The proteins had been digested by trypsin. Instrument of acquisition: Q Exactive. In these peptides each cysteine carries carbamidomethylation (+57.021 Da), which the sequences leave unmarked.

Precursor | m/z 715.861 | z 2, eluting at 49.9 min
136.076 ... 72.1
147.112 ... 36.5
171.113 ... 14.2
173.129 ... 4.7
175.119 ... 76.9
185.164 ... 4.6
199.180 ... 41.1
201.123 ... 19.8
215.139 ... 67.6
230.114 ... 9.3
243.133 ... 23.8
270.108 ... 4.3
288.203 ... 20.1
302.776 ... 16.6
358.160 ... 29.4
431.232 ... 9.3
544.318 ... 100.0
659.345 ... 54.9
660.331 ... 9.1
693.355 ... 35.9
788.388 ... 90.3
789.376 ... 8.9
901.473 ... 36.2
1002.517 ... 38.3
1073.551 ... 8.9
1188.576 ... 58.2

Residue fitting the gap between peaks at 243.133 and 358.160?
The residue matching the gap of 115.027 is asparagine (N) with deamidation, residue mass 115.027.

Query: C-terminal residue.
Residue: arginine (R).

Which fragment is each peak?
175.119 → y1 +R
431.232 → y4 +GQA
544.318 → y5 +L
659.345 → y6 +D
788.388 → y7 +E
901.473 → y8 +I
1002.517 → y9 +T
1073.551 → y10 +A
1188.576 → y11 +N[Deamidated]
243.133 → b2 +LE
358.160 → b3 +N[Deamidated]
215.139 → a2
171.113 → LG internal

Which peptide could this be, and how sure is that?
* LEN[Deamidated]ATIEDLGQAR (99%)

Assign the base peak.
m/z 544.318 is identified as y5, representing the last 5 residues (LGQAR), charge 1+.

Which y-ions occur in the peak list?
y1, y4, y5, y6, y7, y8, y9, y10 and y11.

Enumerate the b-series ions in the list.
b2 and b3.